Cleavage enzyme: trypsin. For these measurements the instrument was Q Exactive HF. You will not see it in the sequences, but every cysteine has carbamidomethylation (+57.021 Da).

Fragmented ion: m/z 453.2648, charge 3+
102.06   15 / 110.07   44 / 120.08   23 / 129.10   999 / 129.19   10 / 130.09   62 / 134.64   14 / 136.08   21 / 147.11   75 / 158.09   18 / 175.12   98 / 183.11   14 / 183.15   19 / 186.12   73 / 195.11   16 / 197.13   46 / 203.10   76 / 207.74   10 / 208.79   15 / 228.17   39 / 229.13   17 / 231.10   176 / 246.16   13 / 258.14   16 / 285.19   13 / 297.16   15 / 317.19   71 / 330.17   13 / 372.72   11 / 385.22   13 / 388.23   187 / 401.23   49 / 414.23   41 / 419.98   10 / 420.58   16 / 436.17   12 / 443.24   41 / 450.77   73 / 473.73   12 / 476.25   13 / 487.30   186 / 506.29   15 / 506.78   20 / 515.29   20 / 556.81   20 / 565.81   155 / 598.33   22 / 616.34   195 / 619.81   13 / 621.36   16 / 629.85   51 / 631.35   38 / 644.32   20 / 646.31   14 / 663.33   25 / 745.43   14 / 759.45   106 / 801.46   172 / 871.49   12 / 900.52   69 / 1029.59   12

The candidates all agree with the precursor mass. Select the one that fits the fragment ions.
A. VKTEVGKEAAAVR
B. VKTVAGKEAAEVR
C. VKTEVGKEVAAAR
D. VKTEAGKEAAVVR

C
The number of matched b and y ions is 13 for A, 5 for B, 16 for C and 7 for D.

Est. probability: 0.99
Identified fragments: 175.12 [y1]; 246.16 [y2]; 317.19 [y3]; 388.23 [y4]; 487.30 [y5]; 616.34 [y6]; 372.72 [y7++]; 801.46 [y8]; 401.23 [y8++]; 900.52 [y9]; 450.77 [y9++]; 515.29 [y10++]; 565.81 [y11++]; 629.85 [y12++]; 228.17 [b2]; 871.49 [b8]; 158.09 [y1-NH3]; 229.13 [y2-NH3]; 598.33 [y6-H2O]; 506.29 [y10-H2O++]; 506.78 [y10-NH3++]; 556.81 [y11-H2O++]; 186.12 [internal GK]; 203.10 [internal TE-CO]; 231.10 [internal TE]; 258.14 [internal KE]; 285.19 [internal VGK]; 330.17 [internal TEV]; 414.23 [internal EVGK]; 102.06 [immonium E]